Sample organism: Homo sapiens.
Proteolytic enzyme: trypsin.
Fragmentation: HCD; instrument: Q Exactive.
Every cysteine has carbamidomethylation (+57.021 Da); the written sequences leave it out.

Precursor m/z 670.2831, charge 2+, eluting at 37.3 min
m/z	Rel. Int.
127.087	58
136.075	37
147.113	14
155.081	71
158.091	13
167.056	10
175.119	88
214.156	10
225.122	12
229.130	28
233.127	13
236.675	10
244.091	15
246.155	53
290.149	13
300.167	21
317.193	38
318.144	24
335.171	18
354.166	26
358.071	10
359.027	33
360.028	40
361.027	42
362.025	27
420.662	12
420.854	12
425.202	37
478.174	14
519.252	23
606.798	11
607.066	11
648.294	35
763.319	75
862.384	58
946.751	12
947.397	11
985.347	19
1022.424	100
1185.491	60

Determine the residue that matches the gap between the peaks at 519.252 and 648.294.
The match is glutamate (E): gap 129.042, residue mass 129.043.

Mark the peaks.
y1 = 175.119 | y4 = 519.252 | y5 = 648.294 | y6 = 763.319 | y7 = 862.384 | y8 = 1022.424 | y9 = 1185.491 | b2 = 155.081 | b3 = 318.144 | b4 = 478.174 | y1-NH3 = 158.091 | a2 = 127.087 | a3 = 290.149 | EN internal = 244.091 | imm Y = 136.075

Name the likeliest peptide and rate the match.
GPYCVDENTER
Estimated confidence: 99%

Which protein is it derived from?
Protein naked cuticle homolog 2 (NKD2, Q969F2), residues 233 to 243.